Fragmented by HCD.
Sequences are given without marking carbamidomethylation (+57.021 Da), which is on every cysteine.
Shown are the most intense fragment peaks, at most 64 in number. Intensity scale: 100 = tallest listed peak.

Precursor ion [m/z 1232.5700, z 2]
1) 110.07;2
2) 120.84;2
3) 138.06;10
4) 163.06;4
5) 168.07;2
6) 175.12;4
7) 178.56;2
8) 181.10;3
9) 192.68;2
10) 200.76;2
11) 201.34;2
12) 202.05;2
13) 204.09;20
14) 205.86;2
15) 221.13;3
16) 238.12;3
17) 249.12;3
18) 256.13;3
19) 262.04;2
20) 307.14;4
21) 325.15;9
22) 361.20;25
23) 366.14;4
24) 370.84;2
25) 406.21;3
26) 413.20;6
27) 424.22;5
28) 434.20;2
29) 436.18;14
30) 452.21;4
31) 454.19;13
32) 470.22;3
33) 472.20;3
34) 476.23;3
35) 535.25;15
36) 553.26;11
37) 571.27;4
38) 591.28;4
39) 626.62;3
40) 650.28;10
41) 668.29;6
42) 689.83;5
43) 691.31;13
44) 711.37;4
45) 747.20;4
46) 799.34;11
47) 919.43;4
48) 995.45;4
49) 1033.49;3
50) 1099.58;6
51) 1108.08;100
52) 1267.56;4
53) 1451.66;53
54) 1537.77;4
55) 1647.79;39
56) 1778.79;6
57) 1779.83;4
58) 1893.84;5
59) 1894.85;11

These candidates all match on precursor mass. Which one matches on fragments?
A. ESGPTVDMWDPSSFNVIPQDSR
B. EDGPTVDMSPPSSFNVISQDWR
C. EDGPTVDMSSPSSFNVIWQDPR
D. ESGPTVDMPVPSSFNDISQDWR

D

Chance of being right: 99%
Labelled peaks: 175.12 = y1; 238.12 = internal GPT-H2O; 256.13 = internal GPT; 361.20 = y2; 413.20 = internal PTVD; 436.18 = internal SSFN; 454.19 = b5-H2O; 472.20 = b5; 476.23 = y3; 553.26 = b6-H2O; 571.27 = b6; 668.29 = b7-H2O; 691.31 = y5; 799.34 = b8-H2O; 919.43 = y7; 995.45 = b10-H2O; 1033.49 = y8; 1267.56 = y10; 1451.66 = y12; 1647.79 = y14; 1778.79 = y15; 1893.84 = y16; 1894.85 = y16 13C